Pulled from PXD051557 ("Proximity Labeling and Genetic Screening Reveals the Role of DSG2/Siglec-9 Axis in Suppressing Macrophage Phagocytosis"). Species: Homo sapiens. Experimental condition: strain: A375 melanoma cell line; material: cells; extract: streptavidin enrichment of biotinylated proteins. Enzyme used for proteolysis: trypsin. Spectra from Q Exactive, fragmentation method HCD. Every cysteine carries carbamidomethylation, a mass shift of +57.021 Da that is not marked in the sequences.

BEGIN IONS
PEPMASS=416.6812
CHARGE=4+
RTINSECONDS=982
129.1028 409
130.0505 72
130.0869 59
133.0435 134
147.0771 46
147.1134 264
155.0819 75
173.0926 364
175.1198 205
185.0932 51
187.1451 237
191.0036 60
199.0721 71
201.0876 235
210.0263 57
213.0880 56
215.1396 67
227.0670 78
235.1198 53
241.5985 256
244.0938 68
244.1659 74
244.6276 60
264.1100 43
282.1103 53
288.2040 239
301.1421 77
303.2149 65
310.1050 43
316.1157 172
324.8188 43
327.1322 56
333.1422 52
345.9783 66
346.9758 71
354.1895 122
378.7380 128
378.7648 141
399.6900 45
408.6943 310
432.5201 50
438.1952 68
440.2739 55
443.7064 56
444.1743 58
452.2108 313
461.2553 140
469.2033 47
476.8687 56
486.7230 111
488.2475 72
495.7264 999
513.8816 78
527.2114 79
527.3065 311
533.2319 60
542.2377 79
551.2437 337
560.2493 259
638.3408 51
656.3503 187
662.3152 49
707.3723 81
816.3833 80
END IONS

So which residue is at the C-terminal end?
K = lysine.

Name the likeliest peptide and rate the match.
AEDQTESSCESHRK [high]

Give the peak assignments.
{"y1": 147.11, "y2": 303.21, "y3": 440.27, "y4": 527.31, "y5": 656.35, "y6": 816.38, "y6++": 408.69, "y7++": 452.21, "y8++": 495.73, "y9++": 560.25, "b2": 201.09, "b3": 316.12, "b4": 444.17, "y1-H2O": 129.10, "y1-NH3": 130.09, "y5-H2O": 638.34, "y6-H2O++": 399.69, "y8-H2O++": 486.72, "y9-H2O++": 551.24, "b5-H2O": 527.21, "a2": 173.09, "internal DQ": 244.09, "immonium C(cam)": 133.04}

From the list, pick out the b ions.
b2, b3 and b4.